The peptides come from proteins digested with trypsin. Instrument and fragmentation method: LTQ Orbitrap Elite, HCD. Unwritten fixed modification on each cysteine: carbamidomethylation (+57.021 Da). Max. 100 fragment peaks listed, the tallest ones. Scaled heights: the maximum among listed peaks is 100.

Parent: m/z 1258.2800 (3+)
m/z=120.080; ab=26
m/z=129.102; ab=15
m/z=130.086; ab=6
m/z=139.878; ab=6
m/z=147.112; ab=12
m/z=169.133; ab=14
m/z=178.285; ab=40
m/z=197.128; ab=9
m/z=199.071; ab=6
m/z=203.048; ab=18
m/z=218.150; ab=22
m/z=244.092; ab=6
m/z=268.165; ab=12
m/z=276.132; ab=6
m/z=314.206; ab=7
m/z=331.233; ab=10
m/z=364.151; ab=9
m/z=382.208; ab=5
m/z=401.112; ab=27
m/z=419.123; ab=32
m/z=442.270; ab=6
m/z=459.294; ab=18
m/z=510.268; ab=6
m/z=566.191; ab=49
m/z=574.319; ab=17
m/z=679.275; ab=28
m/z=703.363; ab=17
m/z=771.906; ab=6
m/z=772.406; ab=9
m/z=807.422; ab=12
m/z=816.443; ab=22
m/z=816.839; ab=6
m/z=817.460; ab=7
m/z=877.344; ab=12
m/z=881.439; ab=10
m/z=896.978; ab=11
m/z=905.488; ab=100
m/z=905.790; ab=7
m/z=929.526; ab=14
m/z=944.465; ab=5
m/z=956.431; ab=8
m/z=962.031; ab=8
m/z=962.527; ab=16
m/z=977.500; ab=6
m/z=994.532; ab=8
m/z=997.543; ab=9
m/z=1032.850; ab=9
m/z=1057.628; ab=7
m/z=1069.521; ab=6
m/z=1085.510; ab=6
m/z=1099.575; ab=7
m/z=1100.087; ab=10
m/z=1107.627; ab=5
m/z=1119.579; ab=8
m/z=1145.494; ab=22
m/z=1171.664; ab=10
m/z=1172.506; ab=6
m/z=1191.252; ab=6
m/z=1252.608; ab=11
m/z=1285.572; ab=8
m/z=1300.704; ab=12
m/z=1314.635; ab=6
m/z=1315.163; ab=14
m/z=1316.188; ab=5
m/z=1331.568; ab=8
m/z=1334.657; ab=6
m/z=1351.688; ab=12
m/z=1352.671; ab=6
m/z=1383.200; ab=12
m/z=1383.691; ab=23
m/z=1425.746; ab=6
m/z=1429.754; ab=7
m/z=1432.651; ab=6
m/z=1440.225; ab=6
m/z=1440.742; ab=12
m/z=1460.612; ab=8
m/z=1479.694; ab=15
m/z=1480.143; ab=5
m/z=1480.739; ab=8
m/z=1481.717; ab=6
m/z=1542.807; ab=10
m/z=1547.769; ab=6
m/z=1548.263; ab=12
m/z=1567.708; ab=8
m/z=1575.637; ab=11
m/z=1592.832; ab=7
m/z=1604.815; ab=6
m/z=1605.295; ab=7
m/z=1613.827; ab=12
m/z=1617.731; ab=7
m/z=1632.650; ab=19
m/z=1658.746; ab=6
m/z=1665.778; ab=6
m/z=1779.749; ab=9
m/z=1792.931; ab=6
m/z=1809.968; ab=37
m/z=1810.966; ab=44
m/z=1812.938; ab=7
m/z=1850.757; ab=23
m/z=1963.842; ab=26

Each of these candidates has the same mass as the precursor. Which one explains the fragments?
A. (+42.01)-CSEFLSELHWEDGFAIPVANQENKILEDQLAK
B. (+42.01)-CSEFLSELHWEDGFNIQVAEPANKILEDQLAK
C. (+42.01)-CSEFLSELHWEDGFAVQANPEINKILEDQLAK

Choice A, (+42.01)-CSEFLSELHWEDGFAIPVANQENKILEDQLAK. Matched b and y ions stand at 35 for A, 25 for B and 27 for C.

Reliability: secure
Peaks accounted for:
m/z 905.488: y16++
m/z 566.191: b4
m/z 1810.966: y16 isotope
m/z 1809.968: y16
m/z 419.123: b3
m/z 679.275: b5
m/z 401.112: b3-H2O
m/z 1963.842: b16
m/z 120.080: imm. F
m/z 1383.691: y24++ isotope
m/z 1850.757: b15
m/z 816.443: y7
m/z 218.150: y2
m/z 1145.494: b9
m/z 1632.650: b13
m/z 203.048: b1
m/z 459.294: y4
m/z 703.363: y6
m/z 574.319: y5
m/z 962.527: y17++ isotope
m/z 129.102: y1-H2O
m/z 929.526: y8
m/z 169.133: PV-CO internal
m/z 1300.704: y11
m/z 1548.263: y27++ isotope
m/z 1613.827: y14
m/z 147.112: y1
m/z 877.344: b7-H2O
m/z 807.422: y14++
m/z 1383.200: y24++
m/z 268.165: PVA internal
m/z 1252.608: precursor-NH3+++
m/z 1575.637: b12
m/z 896.978: y16-NH3++
m/z 1171.664: y10
m/z 1542.807: y13
m/z 331.233: y3
m/z 997.543: y18++
m/z 1779.749: b14
m/z 364.151: SEF internal
m/z 772.406: y13++ isotope
m/z 197.128: PV internal
m/z 962.031: y17++
m/z 1460.612: b11
m/z 1331.568: b10
m/z 1099.575: y20++
m/z 1057.628: y9
m/z 314.206: y3-NH3
m/z 1792.931: y16-NH3
m/z 510.268: PVANQ internal
m/z 816.839: b13++
m/z 130.086: y1-NH3
m/z 442.270: y4-NH3
m/z 276.132: GFA internal
m/z 1547.769: y27++
m/z 771.906: y13++
m/z 244.092: EN internal
m/z 382.208: PVAN internal